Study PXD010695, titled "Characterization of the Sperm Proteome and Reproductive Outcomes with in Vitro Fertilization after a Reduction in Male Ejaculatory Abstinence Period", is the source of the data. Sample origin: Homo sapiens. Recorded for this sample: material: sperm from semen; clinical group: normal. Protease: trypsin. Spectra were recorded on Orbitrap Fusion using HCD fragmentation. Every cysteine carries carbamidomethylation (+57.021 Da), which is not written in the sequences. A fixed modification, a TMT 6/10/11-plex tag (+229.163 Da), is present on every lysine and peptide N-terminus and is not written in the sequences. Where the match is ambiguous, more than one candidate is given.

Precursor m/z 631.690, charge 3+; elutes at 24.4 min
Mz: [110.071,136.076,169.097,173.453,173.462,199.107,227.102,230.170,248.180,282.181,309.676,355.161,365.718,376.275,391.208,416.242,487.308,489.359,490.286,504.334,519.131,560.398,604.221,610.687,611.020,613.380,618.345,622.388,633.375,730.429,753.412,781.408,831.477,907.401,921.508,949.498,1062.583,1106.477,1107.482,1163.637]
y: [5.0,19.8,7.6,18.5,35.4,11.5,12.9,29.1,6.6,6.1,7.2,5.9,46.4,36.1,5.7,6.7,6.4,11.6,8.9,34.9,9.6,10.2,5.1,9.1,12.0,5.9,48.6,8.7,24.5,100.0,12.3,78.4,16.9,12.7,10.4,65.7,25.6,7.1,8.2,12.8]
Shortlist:
1. PYQYPALTPEQK: 0.99
Formula: C83[13C]8H139N17[15N]2O24
Matched intensity: 78%
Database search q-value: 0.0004
Source protein: Fructose-bisphosphate aldolase A (ALDOA, P04075)
Species: Homo sapiens
Residues whose order the peaks leave open: P1-Y2, P5-A6
Matched peaks: 136.076 (imm. Y) | 169.097 (internal PA) | 199.107 (internal TP) | 227.102 (internal PE) | 230.170 (tag ion) | 282.181 (internal PAL) | 355.161 (internal PEQ) | 365.718 (y4^2) | 376.275 (y1) | 416.242 (y5^2) | 487.308 (y2-NH3) | 490.286 (b2) | 504.334 (y2) | 618.345 (b3) | 633.375 (y3) | 730.429 (y4) | 753.412 (a4) | 781.408 (b4) | 831.477 (y5) | 921.508 (a6) | 949.498 (b6) | 1062.583 (b7) | 1163.637 (b8)